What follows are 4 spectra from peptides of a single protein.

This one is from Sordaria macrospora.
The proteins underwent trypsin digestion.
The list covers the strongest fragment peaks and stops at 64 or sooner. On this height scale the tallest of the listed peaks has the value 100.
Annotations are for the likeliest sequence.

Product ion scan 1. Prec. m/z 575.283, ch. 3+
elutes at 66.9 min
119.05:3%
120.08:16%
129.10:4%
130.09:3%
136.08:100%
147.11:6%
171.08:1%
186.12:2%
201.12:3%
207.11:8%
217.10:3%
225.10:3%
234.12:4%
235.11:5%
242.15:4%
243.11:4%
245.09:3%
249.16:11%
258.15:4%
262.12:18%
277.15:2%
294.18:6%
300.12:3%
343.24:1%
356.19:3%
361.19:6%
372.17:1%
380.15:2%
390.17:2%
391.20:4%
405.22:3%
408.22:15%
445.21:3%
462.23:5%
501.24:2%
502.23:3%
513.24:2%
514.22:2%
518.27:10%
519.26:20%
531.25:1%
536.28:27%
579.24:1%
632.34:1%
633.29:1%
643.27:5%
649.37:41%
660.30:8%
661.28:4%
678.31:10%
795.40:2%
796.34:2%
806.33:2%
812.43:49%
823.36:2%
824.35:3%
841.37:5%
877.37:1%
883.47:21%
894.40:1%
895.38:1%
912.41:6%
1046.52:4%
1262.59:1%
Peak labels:
* 147.11 = y(1)
* 294.18 = y(2)
* 408.22 = y(3)
* 536.28 = y(4)
* 649.37 = y(5)
* 812.43 = y(6)
* 883.47 = y(7)
* 1046.52 = y(8)
* 262.12 = b(2)
* 361.19 = b(3)
* 462.23 = b(4)
* 678.31 = b(6)
* 841.37 = b(7)
* 912.41 = b(8)
* 129.10 = y(1)-H2O
* 130.09 = y(1)-NH3
* 277.15 = y(2)-NH3
* 391.20 = y(3)-NH3
* 518.27 = y(4)-H2O
* 519.26 = y(4)-NH3
* 632.34 = y(5)-NH3
* 795.40 = y(6)-NH3
* 245.09 = b(2)-NH3
* 445.21 = b(4)-NH3
* 531.25 = b(5)-H2O
* 660.30 = b(6)-H2O
* 661.28 = b(6)-NH3
* 823.36 = b(7)-H2O
* 824.35 = b(7)-NH3
* 894.40 = b(8)-H2O
* 895.38 = b(8)-NH3
* 234.12 = a(2)
* 201.12 = int VT
* 207.11 = int YA-CO
* 235.11 = int YA
* 242.15 = int IQ
* 243.11 = int QN
* 356.19 = int IQN
* 380.15 = int SEY
* 405.22 = int YIQ
* 120.08 = immonium F
* 136.08 = immonium Y
Peptide call: FNVTSEYAYIQNFK, near certain, 99%

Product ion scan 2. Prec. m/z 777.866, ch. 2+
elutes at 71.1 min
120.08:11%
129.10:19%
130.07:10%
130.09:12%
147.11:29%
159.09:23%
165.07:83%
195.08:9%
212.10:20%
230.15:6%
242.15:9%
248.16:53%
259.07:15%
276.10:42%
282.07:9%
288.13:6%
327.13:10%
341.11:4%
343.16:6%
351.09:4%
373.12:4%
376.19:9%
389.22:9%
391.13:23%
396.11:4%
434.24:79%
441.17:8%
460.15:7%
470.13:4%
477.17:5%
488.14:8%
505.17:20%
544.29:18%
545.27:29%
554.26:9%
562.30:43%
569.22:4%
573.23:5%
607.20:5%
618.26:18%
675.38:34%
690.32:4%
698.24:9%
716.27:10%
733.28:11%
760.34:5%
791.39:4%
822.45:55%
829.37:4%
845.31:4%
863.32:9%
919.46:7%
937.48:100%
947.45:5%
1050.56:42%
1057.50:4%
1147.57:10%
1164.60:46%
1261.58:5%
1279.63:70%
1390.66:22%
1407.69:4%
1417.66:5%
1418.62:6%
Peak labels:
* 147.11 = y(1)
* 248.16 = y(2)
* 434.24 = y(3)
* 562.30 = y(4)
* 675.38 = y(5)
* 822.45 = y(6)
* 937.48 = y(7)
* 1050.56 = y(8)
* 1164.60 = y(9)
* 1279.63 = y(10)
* 1407.69 = y(11)
* 276.10 = b(2)
* 391.13 = b(3)
* 505.17 = b(4)
* 618.26 = b(5)
* 733.28 = b(6)
* 129.10 = y(1)-H2O
* 130.09 = y(1)-NH3
* 230.15 = y(2)-H2O
* 544.29 = y(4)-H2O
* 545.27 = y(4)-NH3
* 919.46 = y(7)-H2O
* 1147.57 = y(9)-NH3
* 1390.66 = y(11)-NH3
* 212.10 = b(2)-CH4SO
* 259.07 = b(2)-NH3
* 327.13 = b(3)-CH4SO
* 373.12 = b(3)-H2O
* 488.14 = b(4)-NH3
* 554.26 = b(5)-CH4SO
* 863.32 = b(7)-NH3
* 1057.50 = b(9)-CH4SO
* 477.17 = a(4)
* 242.15 = int LQ
* 288.13 = int WT
* 343.16 = int DNL
* 376.19 = int LDF
* 389.22 = int FLQ
* 120.08 = immonium F
* 159.09 = immonium W
Peptide call: M[Oxidation]QDNLDFLQWTK, near certain, 99%

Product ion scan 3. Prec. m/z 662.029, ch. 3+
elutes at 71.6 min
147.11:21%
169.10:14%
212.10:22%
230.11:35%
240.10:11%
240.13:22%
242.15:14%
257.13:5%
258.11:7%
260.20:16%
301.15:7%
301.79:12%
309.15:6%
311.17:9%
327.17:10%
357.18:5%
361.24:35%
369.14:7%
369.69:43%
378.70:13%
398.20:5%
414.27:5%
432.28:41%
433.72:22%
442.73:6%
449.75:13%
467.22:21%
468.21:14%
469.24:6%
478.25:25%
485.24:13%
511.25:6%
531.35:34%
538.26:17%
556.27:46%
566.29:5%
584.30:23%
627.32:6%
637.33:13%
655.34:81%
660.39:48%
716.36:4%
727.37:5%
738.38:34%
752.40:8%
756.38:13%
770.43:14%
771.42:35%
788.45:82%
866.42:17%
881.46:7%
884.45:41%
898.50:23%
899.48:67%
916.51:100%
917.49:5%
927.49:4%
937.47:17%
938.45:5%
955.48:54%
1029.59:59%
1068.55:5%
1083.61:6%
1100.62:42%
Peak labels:
* 147.11 = y(1)
* 260.20 = y(2)
* 361.24 = y(3)
* 432.28 = y(4)
* 531.35 = y(5)
* 660.39 = y(6)
* 788.45 = y(7)
* 916.51 = y(8)
* 1029.59 = y(9)
* 1100.62 = y(10)
* 169.10 = b(2)
* 240.13 = b(3)
* 311.17 = b(4)
* 398.20 = b(5)
* 485.24 = b(6)
* 556.27 = b(7)
* 655.34 = b(8)
* 756.38 = b(9)
* 884.45 = b(10)
* 955.48 = b(11)
* 414.27 = y(4)-H2O
* 771.42 = y(7)-NH3
* 898.50 = y(8)-H2O
* 899.48 = y(8)-NH3
* 449.75 = y(8)-H2O++
* 1083.61 = y(10)-NH3
* 467.22 = b(6)-H2O
* 538.26 = b(7)-H2O
* 637.33 = b(8)-H2O
* 738.38 = b(9)-H2O
* 866.42 = b(10)-H2O
* 937.47 = b(11)-H2O
* 938.45 = b(11)-NH3
* 927.49 = a(11)
* 212.10 = int TQ-H2O
* 230.11 = int TQ
* 240.10 = int QE-H2O
* 242.15 = int LQ
* 257.13 = int QQ
* 258.11 = int QE
* 301.15 = int TQA
* 327.17 = int PAAS
* 357.18 = int QEV
Peptide call: APAASSAVTQALQQEVATLK, very likely, 90%; or PAAASSAVTQALQQEVATLK, long shot, 10%
These differ by one swap of neighbours.

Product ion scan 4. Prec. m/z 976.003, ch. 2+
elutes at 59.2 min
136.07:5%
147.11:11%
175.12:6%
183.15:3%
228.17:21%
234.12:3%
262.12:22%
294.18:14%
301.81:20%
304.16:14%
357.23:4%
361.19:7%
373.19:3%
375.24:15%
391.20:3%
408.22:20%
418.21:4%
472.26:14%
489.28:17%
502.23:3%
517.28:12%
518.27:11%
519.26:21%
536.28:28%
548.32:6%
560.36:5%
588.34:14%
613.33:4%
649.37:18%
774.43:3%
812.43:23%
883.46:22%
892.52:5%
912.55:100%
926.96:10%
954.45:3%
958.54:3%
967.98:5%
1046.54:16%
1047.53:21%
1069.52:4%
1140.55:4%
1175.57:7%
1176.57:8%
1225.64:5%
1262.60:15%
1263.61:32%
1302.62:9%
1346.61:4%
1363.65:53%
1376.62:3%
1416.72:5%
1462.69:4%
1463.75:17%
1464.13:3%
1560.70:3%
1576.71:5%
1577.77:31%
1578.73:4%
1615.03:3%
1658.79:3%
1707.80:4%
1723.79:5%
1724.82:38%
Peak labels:
* 147.11 = y(1)
* 294.18 = y(2)
* 408.22 = y(3)
* 536.28 = y(4)
* 649.37 = y(5)
* 812.43 = y(6)
* 883.46 = y(7)
* 1046.54 = y(8)
* 1175.57 = y(9)
* 1262.60 = y(10)
* 1363.65 = y(11)
* 228.17 = b(2)
* 375.24 = b(3)
* 489.28 = b(4)
* 588.34 = b(5)
* 1302.62 = b(11)
* 391.20 = y(3)-NH3
* 518.27 = y(4)-H2O
* 519.26 = y(4)-NH3
* 1346.61 = y(11)-NH3
* 357.23 = b(3)-H2O
* 472.26 = b(4)-NH3
* 560.36 = a(5)
* 234.12 = int FN-CO
* 262.12 = int FN
* 361.19 = int FNV
* 136.07 = immonium Y
* 1176.57 = y(9) 13C
Peptide call: VKFNVTSEYAYIQNFK, near certain, 99%

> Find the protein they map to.
EB1 C-terminal domain-containing protein (SMACR_06655, A0A8S8ZU95).

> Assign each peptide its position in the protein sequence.
VKFNVTSEYAYIQNFK (4-19), FNVTSEYAYIQNFK (6-19), MQDNLDFLQWTK (44-55), APAASSAVTQALQQEVATLK (113-132).

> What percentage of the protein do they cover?
They cover 48 of 204 residues (24%).